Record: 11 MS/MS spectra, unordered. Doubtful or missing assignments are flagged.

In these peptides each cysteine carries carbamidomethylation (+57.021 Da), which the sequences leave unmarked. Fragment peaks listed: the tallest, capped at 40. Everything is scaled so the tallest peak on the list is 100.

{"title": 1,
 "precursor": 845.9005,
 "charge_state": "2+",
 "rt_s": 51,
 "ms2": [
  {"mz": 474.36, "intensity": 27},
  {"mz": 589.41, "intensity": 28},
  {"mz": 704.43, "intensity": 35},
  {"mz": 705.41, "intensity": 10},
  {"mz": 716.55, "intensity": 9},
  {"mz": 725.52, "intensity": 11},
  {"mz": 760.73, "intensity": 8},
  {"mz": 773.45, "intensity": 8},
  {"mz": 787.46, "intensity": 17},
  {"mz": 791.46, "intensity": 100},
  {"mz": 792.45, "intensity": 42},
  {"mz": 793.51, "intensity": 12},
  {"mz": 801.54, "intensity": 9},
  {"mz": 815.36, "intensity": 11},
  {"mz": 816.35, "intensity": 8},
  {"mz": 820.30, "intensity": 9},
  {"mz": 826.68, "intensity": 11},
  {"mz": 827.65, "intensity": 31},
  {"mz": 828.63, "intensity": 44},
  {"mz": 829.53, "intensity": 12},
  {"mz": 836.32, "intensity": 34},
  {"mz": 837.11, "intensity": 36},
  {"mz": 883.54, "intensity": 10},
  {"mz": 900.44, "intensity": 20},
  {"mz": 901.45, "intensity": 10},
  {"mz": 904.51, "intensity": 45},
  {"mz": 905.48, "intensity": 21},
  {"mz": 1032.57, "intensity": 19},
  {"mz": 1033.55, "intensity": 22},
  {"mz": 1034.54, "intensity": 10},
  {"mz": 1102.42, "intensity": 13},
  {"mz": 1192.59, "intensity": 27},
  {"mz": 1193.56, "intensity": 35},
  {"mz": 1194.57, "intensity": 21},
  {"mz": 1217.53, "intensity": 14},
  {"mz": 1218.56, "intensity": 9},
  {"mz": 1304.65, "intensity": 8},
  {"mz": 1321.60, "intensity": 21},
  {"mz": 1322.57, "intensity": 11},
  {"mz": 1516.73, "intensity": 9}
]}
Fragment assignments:
| m/z | ion |
|---|---|
| 474.36 | y4 |
| 589.41 | y5 +D |
| 704.43 | y6 +D |
| 791.46 | y7 +S |
| 904.51 | y8 +L |
| 1032.57 | y9 +Q |
| 1192.59 | y10 +C |
| 1321.60 | y11 +Q[+0.9840] |
| 725.52 | y12^2+ +Q |
| 787.46 | b7 |
| 900.44 | b8 +L |
| 1102.42 | b10 +SD |
| 1217.53 | b11 +D |
| 1516.73 | b14 +SLV |
| 773.45 | y7-18 |
| 716.55 | y12-18^2+ |
| 1304.65 | b12 or y11-17 |
| 837.11 | precursor-18^2+ |
| 705.41 | y6 M+1 |
| 792.45 | y7 M+1 |
| 901.45 | b8 M+1 |
| 905.48 | y8 M+1 |
| 1218.56 | b11 M+1 |
| 1322.57 | y11 M+1 |
Rank 1: LGAQQ[+0.9840]CQLSDDSLVR (65%) / LGAQQCQ[+0.9840]LSDDSLVR (30%)
Positional isomers that this scan does not fully resolve.

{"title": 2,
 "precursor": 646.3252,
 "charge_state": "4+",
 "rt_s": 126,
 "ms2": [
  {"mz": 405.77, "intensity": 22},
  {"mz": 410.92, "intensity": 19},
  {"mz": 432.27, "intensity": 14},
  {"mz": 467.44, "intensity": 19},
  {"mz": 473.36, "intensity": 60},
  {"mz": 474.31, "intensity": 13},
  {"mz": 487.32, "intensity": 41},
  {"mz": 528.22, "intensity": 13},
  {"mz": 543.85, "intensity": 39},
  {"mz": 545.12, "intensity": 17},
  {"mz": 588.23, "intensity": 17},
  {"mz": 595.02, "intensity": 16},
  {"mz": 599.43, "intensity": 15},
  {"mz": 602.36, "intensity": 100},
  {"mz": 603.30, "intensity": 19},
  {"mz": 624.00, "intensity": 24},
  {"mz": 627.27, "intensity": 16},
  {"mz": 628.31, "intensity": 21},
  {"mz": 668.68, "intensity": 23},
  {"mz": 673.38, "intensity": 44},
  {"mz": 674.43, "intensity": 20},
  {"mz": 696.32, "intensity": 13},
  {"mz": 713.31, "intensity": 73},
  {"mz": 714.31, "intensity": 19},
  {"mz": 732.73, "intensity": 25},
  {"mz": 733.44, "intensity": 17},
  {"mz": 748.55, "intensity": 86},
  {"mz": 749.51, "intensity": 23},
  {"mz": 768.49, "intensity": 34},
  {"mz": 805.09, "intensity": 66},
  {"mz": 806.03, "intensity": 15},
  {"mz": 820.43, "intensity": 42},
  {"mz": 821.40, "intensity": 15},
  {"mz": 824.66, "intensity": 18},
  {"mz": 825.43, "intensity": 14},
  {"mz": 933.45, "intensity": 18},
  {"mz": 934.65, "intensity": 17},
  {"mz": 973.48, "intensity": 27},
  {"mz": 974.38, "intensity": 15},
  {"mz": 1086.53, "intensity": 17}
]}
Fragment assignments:
| m/z | ion |
|---|---|
| 432.27 | y4 |
| 602.36 | y6 +GL |
| 673.38 | y7 +A |
| 820.43 | y8 +M[+15.9949] |
| 410.92 | y8^2+ |
| 933.45 | y9 +L |
| 467.44 | y9^2+ |
| 595.02 | y12^2+ +AAL |
| 668.68 | y13^2+ +F |
| 748.55 | y14^2+ +C |
| 805.09 | y15^2+ +L |
| 528.22 | b5 |
| 713.31 | b7 +AN |
| 973.48 | b9 +PY |
| 487.32 | b9^2+ |
| 1086.53 | b10 +L |
| 543.85 | b10^2+ |
| 732.73 | b13^2+ +CFA |
| 768.49 | b14^2+ +A |
| 696.32 | b7-17 |
| 603.30 | y6 M+1 |
| 674.43 | y7 M+1 |
| 714.31 | b7 M+1 |
| 821.40 | y8 M+1 |
| 974.38 | b9 M+1 |
Rank 1: FPDPAANPYLCFAALLM[+15.9949]AGLDGIK via the M+1 peak (99%)
Modified residues: oxidation on M17
Intensity explained: 73%
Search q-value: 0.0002
Residues whose order the peaks leave open: F1-A5, A6-N7, P8-Y9, G19-L20, D21-K24

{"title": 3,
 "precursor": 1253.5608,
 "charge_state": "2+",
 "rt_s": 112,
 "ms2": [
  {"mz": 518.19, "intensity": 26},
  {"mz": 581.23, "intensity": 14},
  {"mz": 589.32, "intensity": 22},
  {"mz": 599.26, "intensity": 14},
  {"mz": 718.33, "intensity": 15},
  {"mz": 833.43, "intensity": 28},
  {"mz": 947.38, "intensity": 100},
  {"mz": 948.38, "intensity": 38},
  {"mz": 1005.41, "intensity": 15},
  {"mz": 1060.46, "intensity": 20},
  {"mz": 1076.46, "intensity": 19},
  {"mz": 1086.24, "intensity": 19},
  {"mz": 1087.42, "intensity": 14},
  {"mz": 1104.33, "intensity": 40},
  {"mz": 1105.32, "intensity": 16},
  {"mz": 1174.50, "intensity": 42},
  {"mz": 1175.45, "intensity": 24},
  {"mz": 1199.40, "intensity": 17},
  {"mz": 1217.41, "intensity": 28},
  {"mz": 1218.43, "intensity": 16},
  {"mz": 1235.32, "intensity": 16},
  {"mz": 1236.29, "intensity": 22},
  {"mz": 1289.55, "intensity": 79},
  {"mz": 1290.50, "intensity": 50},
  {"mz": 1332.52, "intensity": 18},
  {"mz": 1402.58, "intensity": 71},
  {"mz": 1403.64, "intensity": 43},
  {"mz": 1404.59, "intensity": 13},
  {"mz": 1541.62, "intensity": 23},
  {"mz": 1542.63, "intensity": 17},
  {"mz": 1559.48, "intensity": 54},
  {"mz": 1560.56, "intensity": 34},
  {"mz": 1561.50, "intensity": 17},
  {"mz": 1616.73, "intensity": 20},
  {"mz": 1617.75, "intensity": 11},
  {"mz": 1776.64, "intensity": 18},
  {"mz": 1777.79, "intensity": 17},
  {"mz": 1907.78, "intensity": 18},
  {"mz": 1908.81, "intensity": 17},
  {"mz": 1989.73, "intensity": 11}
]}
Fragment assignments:
| m/z | ion |
|---|---|
| 518.19 | y4 |
| 589.32 | y5 +A |
| 718.33 | y6 +E |
| 833.43 | y7 +D |
| 947.38 | y8 +N |
| 1060.46 | y9 +I |
| 1174.50 | y10 +N |
| 1289.55 | y11 +D |
| 1402.58 | y12 +L |
| 1616.73 | y14 +DV |
| 1776.64 | y15 +C |
| 1907.78 | y16 +M |
| 599.26 | b5 |
| 1005.41 | b8 +MCD |
| 1104.33 | b9 +V |
| 1217.41 | b10 +L |
| 1332.52 | b11 +D |
| 1559.48 | b13 +NI |
| 581.23 | b5-18 |
| 1086.24 | b9-18 |
| 1199.40 | b10-18 |
| 1541.62 | b13-18 |
| 1076.46 | a9 or y18^2+ |
| 948.38 | y8 M+1 |
| 1087.42 | b9-18 M+1 |
| 1105.32 | b9 M+1 |
| 1175.45 | y10 M+1 |
| 1218.43 | b10 M+1 |
| 1290.50 | y11 M+1 |
| 1403.64 | y12 M+1 |
| 1560.56 | b13 M+1 |
| 1617.75 | y14 M+1 |
| 1777.79 | y15 M+1 |
| 1908.81 | y16 M+1 |
Rank 1: [+42.0106]-ELAGWMCDVLDNINDEATIER (60%)

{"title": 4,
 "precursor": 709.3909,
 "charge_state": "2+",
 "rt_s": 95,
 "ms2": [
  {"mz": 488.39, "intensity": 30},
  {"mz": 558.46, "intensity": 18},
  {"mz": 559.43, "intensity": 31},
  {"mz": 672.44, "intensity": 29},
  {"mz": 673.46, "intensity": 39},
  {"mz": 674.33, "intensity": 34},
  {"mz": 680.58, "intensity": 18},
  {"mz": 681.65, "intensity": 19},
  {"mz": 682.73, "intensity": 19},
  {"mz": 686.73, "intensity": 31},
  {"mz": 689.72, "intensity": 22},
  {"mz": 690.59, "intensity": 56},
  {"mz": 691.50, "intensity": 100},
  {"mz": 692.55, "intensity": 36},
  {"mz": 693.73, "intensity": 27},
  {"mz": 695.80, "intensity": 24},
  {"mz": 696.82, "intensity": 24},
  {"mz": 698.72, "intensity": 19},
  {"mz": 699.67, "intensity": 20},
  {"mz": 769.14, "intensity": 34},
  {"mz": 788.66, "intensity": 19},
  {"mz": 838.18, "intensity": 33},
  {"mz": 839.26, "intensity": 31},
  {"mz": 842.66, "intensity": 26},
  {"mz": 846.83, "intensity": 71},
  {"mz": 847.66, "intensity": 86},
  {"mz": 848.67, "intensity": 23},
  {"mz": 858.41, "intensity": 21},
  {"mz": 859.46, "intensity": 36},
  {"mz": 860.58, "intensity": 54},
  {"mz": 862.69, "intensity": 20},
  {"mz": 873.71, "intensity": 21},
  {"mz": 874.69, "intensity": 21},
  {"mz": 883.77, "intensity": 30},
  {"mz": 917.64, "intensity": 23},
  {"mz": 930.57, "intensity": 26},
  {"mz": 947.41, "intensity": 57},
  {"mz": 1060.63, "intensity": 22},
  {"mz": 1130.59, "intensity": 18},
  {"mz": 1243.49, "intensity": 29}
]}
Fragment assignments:
| m/z | ion |
|---|---|
| 488.39 | y4 |
| 559.43 | y5 +A |
| 672.44 | y6 +L |
| 860.58 | y8 +GM |
| 947.41 | y9 +S |
| 1060.63 | y10 +L |
| 558.46 | b5 |
| 859.46 | b8 +GML |
| 930.57 | b9 +A |
| 1130.59 | b11 +EA |
| 1243.49 | b12 +I |
Rank 1: [+42.0106]-TLTLSGMLAEAIR (85%)
Modified residues: acetylation on the N-terminus
Intensity explained: 27%
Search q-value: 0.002
Residues whose order the peaks leave open: T1-T3, G6-M7, E10-A11

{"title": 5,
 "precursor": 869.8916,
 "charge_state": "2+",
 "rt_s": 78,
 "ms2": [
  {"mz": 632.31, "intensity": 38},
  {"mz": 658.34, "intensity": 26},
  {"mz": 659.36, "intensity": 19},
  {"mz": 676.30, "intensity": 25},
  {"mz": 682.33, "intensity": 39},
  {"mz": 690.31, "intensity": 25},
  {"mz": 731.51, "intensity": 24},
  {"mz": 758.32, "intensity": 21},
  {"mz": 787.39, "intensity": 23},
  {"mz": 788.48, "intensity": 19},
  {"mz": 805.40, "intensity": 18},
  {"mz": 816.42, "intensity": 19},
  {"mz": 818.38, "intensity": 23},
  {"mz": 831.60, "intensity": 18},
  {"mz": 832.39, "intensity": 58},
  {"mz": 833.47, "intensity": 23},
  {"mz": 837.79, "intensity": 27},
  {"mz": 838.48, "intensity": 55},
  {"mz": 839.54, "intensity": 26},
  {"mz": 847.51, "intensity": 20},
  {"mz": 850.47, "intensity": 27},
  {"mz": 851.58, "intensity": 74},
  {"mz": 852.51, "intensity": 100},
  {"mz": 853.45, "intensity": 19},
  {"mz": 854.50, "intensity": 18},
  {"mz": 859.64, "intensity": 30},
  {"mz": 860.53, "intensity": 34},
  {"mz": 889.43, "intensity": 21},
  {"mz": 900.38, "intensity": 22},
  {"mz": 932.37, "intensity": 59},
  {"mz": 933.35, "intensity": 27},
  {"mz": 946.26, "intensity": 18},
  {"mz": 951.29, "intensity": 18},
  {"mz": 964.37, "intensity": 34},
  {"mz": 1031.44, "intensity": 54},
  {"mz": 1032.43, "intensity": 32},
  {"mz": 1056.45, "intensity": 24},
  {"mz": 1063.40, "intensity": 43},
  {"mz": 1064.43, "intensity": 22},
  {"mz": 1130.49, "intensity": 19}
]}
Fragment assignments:
| m/z | ion |
|---|---|
| 632.31 | y6 |
| 850.47 | y7 +W[+31.9898] |
| 964.37 | y8 +N |
| 1063.40 | y9 +V |
| 805.40 | y13^2+ |
| 676.30 | b5 |
| 889.43 | b7 +VN |
| 658.34 | b5-18 |
| 758.32 | b6-17 |
| 860.53 | precursor-18^2+ |
| 1064.43 | y9 M+1 |
Rank 1: EFWNVVNW[+31.9898]DEAAAR (40%)

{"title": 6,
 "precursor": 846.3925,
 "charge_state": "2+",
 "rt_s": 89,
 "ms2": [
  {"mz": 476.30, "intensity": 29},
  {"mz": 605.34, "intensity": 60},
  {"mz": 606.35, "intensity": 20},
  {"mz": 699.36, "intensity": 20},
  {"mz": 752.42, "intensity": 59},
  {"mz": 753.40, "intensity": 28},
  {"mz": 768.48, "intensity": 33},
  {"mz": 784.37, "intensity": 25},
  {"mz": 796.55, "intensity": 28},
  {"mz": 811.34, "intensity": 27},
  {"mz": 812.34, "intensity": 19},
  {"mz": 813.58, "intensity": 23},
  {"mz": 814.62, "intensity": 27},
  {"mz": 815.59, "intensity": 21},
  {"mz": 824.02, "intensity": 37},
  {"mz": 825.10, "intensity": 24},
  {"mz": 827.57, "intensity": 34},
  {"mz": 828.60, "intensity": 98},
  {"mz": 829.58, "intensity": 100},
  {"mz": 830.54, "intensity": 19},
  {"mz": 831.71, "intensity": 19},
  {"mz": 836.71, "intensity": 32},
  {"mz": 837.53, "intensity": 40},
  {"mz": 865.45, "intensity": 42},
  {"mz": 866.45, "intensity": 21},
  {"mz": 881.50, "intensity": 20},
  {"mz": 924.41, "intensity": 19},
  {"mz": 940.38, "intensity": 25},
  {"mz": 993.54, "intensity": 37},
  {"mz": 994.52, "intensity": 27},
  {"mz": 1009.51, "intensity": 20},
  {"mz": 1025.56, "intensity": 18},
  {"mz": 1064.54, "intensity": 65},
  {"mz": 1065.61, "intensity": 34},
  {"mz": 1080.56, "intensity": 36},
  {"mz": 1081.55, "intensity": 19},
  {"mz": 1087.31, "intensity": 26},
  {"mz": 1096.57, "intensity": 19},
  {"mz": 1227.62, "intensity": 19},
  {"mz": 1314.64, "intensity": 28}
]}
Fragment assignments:
| m/z | ion |
|---|---|
| 476.30 | y4 |
| 605.34 | y5 +E |
| 752.42 | y6 +F |
| 865.45 | y7 +L |
| 993.54 | y8 +Q |
| 1064.54 | y9 +A |
| 699.36 | b6 |
| 940.38 | b8 +QL |
| 837.53 | precursor-18^2+ |
| 753.40 | y6 M+1 |
| 866.45 | y7 M+1 |
| 994.52 | y8 M+1 |
| 1065.61 | y9 M+1 |
Rank 1: M[+31.9898]TESFAQLFEESLK (85%)
Modified residues: dioxidation on M1
Intensity explained: 37%
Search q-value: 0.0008
Residues whose order the peaks leave open: M1-F5, E11-K14

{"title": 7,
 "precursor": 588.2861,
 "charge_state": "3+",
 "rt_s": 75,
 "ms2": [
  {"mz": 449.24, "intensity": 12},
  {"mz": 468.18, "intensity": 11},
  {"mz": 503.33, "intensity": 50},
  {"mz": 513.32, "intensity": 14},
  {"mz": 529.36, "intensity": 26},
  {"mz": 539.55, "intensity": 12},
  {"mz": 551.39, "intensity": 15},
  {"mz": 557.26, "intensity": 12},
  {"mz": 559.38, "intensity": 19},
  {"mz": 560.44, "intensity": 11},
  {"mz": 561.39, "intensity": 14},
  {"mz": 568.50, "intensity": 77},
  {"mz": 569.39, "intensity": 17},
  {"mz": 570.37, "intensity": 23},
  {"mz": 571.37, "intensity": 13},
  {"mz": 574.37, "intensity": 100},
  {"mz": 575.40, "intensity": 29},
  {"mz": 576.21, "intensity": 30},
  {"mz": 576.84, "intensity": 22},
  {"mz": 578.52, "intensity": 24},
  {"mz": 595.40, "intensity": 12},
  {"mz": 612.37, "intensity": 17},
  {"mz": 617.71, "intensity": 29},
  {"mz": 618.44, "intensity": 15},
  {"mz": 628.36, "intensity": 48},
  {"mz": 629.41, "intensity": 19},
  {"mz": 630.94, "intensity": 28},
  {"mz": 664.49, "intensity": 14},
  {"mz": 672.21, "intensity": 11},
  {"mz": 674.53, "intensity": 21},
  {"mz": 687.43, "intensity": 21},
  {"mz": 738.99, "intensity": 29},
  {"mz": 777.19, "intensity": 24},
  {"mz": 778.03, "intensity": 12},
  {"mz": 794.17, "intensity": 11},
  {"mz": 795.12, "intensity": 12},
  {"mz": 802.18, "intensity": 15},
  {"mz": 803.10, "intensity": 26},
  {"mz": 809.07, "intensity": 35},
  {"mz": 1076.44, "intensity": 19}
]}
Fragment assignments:
| m/z | ion |
|---|---|
| 503.33 | y4 |
| 574.37 | y5 +A |
| 687.43 | y6 +L |
| 576.21 | y10^2+ |
| 513.32 | b6 |
| 612.37 | b7 +V |
| 1076.44 | b11 |
| 595.40 | b12^2+ +L |
| 630.94 | b13^2+ +A |
| 809.07 | b16^2+ +DQI |
| 575.40 | y5 M+1 |
Rank 1: AAGAELVGM[+31.9898]EDLADQIK (40%)

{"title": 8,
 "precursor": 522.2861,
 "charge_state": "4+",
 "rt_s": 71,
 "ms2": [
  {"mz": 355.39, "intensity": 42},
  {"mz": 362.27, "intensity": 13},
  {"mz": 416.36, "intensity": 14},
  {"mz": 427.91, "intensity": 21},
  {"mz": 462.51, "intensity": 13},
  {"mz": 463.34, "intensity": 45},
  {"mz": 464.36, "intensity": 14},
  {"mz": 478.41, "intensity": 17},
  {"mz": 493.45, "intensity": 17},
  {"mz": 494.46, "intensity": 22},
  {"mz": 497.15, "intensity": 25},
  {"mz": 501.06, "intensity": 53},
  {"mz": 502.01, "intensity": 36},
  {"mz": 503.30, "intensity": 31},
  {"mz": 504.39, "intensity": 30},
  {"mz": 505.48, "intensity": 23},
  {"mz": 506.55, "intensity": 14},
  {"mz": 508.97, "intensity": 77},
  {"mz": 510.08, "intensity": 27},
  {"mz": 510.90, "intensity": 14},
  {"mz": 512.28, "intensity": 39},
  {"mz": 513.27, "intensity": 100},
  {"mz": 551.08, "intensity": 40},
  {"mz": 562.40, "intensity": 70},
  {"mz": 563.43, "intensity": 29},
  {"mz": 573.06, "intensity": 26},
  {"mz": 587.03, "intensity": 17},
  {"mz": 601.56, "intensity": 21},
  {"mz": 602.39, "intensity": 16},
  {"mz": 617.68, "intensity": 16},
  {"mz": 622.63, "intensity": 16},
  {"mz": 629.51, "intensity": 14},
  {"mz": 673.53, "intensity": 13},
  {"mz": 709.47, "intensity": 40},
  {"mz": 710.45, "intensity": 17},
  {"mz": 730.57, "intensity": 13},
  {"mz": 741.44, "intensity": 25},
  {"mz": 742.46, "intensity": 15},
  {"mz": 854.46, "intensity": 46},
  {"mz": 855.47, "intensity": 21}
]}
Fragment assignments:
| m/z | ion |
|---|---|
| 416.36 | y7^2+ |
| 573.06 | y10^2+ +SLL |
| 629.51 | y11^2+ +L |
| 741.44 | b7 |
| 562.40 | b11-18^2+ |
Rank 1: AQVINTNSLSLLTQNNLNK via the M+1 peak (70%) / AQVINTNSLSLITQNNINK via the M+1 peak (5%)
The sequence fits with Ile and with Leu.

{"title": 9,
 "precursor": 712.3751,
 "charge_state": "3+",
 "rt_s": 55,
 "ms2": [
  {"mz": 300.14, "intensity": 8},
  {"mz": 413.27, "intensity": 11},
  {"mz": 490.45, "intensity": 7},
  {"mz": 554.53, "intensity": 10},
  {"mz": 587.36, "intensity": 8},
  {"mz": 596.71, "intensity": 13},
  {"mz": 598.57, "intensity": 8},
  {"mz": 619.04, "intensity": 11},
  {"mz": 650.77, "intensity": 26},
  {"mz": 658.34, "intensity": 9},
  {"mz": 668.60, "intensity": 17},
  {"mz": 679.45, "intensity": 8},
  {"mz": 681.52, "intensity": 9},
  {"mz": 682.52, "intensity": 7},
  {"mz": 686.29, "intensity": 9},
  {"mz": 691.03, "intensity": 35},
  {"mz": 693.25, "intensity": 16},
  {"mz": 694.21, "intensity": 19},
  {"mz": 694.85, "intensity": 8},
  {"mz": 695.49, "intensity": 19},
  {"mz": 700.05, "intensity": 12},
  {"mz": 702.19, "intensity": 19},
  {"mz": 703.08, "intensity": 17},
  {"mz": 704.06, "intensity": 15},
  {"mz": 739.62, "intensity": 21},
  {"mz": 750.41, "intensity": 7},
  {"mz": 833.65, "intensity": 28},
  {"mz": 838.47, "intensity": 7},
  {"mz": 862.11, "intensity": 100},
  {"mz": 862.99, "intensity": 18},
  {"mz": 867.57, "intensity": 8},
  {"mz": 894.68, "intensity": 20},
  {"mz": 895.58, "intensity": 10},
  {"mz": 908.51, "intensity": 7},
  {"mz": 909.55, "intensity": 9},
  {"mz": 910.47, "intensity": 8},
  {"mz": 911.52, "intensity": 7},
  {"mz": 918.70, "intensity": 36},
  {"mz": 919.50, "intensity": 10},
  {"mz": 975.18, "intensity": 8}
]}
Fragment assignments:
| m/z | ion |
|---|---|
| 490.45 | y9^2+ |
| 554.53 | y10^2+ +Q |
| 619.04 | y11^2+ +E |
| 668.60 | y12^2+ +V |
| 833.65 | y16^2+ |
| 862.11 | y17^2+ +G |
| 918.70 | y18^2+ +L |
| 975.18 | y19^2+ +I |
| 650.77 | y19^3+ |
| 300.14 | b3 +GEI |
| 413.27 | b4 +L |
| 658.34 | b7 +GGM |
| 739.62 | y7 or y14^2+ |
Rank 1: GEILGGMAAVEQPE[+14.0157]KPAAQPK (60%) / GEILGGMAAVEQPEK[+14.0157]PAAQPK (10%) / GEILGGMAAVE[+14.0157]QPEKPAAQPK (5%)
Positional isomers that this scan does not fully resolve.

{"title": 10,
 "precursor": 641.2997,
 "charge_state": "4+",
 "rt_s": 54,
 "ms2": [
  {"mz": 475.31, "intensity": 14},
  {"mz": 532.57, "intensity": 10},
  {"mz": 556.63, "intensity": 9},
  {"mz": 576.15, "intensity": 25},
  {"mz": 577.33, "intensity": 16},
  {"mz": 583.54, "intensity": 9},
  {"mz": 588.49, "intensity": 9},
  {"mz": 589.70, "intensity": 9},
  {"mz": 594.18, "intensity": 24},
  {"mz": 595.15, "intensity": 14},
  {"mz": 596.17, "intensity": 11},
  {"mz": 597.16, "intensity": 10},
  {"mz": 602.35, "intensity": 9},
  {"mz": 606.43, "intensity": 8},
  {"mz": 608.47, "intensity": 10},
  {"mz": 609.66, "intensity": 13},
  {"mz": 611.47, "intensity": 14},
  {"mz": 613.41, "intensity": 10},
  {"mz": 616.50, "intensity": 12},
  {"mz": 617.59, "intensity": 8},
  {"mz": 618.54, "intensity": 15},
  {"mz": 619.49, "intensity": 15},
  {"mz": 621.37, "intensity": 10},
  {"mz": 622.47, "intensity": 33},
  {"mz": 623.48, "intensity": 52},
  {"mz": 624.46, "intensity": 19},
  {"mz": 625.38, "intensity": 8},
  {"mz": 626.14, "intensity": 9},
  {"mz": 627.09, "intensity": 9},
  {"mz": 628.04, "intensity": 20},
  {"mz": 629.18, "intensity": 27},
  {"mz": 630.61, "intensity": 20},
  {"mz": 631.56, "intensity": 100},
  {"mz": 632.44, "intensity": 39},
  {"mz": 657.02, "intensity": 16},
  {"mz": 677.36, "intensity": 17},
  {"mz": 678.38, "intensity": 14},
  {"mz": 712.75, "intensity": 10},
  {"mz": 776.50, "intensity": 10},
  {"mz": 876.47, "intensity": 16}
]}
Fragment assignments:
| m/z | ion |
|---|---|
| 475.31 | y4 |
| 677.36 | y6 +TT |
| 776.50 | y7 +V |
| 594.18 | b5 |
| 876.47 | b8 +PAN |
| 576.15 | y5 or b5-18 |
Rank 1: VTETYPANPN[+0.9840]GSPDGITAVTTENGR (55%) / VTETYPANPNGSPDGITAVTTEN[+0.9840]GR (30%)

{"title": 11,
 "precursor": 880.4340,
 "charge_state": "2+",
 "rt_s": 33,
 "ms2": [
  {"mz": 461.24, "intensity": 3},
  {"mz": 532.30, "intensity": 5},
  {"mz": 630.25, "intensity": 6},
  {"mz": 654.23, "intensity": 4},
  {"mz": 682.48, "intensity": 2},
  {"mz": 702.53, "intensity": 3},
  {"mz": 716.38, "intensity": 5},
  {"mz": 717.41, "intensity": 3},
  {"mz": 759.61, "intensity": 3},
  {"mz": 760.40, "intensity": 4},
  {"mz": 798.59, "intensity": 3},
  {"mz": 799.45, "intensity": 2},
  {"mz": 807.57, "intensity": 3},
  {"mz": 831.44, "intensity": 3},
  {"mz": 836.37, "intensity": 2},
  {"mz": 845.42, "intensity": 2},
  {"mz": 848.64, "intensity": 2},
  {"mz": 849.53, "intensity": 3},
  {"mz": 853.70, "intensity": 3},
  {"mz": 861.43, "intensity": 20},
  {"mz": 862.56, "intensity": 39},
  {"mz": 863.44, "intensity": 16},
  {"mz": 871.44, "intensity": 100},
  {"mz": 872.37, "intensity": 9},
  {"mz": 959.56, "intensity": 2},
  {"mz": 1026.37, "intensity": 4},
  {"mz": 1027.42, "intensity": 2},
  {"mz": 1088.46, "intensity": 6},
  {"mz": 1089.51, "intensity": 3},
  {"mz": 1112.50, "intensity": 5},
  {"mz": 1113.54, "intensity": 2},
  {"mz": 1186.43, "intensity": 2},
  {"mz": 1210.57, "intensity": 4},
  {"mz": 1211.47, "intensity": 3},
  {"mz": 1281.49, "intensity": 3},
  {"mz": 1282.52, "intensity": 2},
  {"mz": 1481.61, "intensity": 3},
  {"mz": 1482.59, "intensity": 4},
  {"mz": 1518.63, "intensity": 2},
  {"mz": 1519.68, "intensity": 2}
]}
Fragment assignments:
| m/z | ion |
|---|---|
| 461.24 | y4 |
| 532.30 | y5 +A |
| 716.38 | y7 +AI |
| 831.44 | y8 +D |
| 959.56 | y9 +K |
| 1088.46 | y10 +E |
| 702.53 | y13^2+ +EAD |
| 1518.63 | y14 +D |
| 654.23 | b6-18 |
| 1026.37 | b9-18 |
| 1210.57 | b11-18 |
| 1281.49 | b12-18 |
| 1481.61 | b14-18 |
| 1482.59 | b14-17 |
| 871.44 | precursor-18^2+ |
| 717.41 | y7 M+1 |
| 1089.51 | y10 M+1 |
| 1519.68 | y14 M+1 |
Rank 1: [+42.0106]-AKDEADEKDAIATVNK (85%)
Modified residues: acetylation on the N-terminus
Intensity explained: 54%
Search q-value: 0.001
Residues whose order the peaks leave open: A1-K2, E4-D6, A10-I11, T13-K16

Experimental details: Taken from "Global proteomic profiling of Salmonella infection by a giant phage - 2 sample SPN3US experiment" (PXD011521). The proteins were cleaved with trypsin. Acquired on LTQ Orbitrap Velos. Expect fragment mass errors of up to 0.5 m/z.